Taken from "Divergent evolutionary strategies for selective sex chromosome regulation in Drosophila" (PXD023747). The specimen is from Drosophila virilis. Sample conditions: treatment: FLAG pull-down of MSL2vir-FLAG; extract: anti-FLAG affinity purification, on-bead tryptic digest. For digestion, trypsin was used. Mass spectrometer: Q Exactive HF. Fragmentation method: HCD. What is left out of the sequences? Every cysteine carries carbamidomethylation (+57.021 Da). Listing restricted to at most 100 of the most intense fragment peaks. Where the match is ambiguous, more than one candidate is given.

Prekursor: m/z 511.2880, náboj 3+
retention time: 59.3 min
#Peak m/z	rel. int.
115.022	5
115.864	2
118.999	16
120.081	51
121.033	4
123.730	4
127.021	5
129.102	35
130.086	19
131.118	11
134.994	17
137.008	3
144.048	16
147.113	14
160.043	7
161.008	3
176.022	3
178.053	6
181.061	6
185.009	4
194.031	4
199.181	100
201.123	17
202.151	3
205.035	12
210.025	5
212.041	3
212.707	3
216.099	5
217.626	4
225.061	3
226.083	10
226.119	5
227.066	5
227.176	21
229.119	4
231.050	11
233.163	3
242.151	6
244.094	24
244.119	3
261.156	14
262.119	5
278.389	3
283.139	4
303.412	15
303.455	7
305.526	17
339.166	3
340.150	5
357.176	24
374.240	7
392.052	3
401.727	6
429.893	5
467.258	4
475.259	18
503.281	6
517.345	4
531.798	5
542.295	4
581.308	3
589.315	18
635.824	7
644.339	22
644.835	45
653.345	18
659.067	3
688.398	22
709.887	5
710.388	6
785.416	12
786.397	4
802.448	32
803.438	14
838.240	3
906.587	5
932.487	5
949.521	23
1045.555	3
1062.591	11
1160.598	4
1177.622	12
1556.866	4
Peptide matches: {"LLQDLFNGKELNK": 0.99}
Formula: C69H114N18O21
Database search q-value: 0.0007
Species: Drosophila virilis
Order taken from the database: G8-K9
Ions assigned:
- 120.081: immonium F
- 129.102: y1-H2O
- 130.086: y1-NH3
- 147.113: y1
- 199.181: a2
- 201.123: internal DL-CO
- 216.099: internal QD-CO
- 227.176: b2
- 229.119: internal DL
- 242.151: internal LQ
- 244.094: internal QD
- 261.156: y2
- 262.119: internal FN
- 357.176: internal LQD
- 374.240: y3
- 401.727: y7 2+
- 475.259: y8 2+
- 503.281: y4
- 531.798: y9 2+
- 589.315: y10 2+
- 644.339: y11-H2O 2+
- 644.835: y11-NH3 2+
- 653.345: y11 2+
- 688.398: y6
- 709.887: y12 2+
- 710.388: y12 2+ isotope
- 785.416: y7-NH3
- 802.448: y7
- 932.487: y8-NH3
- 1062.591: y9
- 1160.598: y10-NH3
- 1177.622: y10